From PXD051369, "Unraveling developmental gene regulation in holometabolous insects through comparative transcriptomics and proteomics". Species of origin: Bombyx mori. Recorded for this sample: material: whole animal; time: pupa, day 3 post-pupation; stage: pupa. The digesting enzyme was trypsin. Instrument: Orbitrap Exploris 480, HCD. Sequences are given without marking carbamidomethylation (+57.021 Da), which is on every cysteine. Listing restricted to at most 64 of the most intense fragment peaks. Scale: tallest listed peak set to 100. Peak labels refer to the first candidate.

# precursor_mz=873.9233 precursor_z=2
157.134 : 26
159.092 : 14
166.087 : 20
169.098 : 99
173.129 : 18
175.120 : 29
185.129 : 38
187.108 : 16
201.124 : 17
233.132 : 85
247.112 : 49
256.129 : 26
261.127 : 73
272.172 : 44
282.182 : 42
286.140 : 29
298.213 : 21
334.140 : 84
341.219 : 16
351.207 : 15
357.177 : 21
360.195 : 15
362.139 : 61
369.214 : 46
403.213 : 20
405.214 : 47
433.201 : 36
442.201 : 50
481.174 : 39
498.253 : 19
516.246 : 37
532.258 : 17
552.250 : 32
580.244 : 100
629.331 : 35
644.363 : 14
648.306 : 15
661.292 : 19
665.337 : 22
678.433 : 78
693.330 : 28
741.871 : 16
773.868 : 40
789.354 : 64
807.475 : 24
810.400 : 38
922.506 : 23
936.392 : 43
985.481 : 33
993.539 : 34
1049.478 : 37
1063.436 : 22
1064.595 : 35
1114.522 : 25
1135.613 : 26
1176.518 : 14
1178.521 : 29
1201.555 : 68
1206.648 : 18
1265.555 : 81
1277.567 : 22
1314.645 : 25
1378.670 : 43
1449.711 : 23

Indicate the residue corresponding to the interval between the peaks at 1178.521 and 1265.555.
The separation is 87.034, consistent with serine (S) at residue mass 87.032.

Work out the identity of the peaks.
m/z 175.120: y1
m/z 272.172: y2
m/z 403.213: y3
m/z 532.258: y4
m/z 789.354: y7
m/z 936.392: y8
m/z 1049.478: y9
m/z 1178.521: y10
m/z 1265.555: y11
m/z 773.868: y14^2
m/z 201.124: b2
m/z 369.214: b4
m/z 985.481: y9-CH4SO
m/z 1114.522: y10-CH4SO
m/z 1201.555: y11-CH4SO
m/z 1314.645: y12-CH4SO
m/z 741.871: y14-CH4SO^2
m/z 351.207: b4-H2O
m/z 173.129: a2
m/z 341.219: a4
m/z 256.129: int(SPA)
m/z 282.182: int(PAL)
m/z 498.253: int(PALSE)

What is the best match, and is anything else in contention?
LSPALSELM[Oxidation]GAEEMPR, probability 99%
Probable co-eluting peptide: ALLAGDAAAADEPPPLVR [z=2] - b2 185.129, b3 298.213, y6 678.433, y7 807.475, y8 922.506, y9 993.539, y11 1135.613, y12 1206.648